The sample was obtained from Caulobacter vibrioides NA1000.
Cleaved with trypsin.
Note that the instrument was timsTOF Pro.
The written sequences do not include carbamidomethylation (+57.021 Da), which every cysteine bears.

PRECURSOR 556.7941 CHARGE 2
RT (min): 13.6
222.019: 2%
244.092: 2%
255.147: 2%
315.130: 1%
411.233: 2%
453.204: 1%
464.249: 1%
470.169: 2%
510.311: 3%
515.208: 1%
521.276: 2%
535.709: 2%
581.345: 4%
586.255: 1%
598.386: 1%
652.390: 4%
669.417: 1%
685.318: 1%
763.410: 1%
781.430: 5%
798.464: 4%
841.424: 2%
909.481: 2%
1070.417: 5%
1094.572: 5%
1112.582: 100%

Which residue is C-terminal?
It is arginine (R).

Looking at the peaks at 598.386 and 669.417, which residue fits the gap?
Gap: 71.031 | Match: alanine (A) | Residue mass: 71.037

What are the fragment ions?
m/z 598.39: y5
m/z 669.42: y6
m/z 798.46: y7
m/z 464.25: y8++
m/z 521.28: y10++
m/z 315.13: b4
m/z 515.21: b6
m/z 586.26: b7
m/z 685.32: b8
m/z 841.42: b9
m/z 255.15: y2-NH3
m/z 510.31: y4-NH3
m/z 581.35: y5-NH3
m/z 652.39: y6-NH3
m/z 781.43: y7-NH3
m/z 909.48: y8-H2O
m/z 1112.58: precursor
m/z 244.09: internal GGE

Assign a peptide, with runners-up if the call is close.
AGGEEAAVRPR
Confidence in the match: 0.99
Lower-ranked matches: n/a

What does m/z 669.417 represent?
m/z 669.417 represents y6, namely the last 6 residues (AAVRPR), charge 1+.

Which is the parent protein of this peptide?
LysR-family transcriptional regulator (CCNA_01541, A0A0H3C8B0), residues 209 to 219.

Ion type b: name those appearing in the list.
b4, b6, b7, b8 and b9.

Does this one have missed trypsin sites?
Count: 0.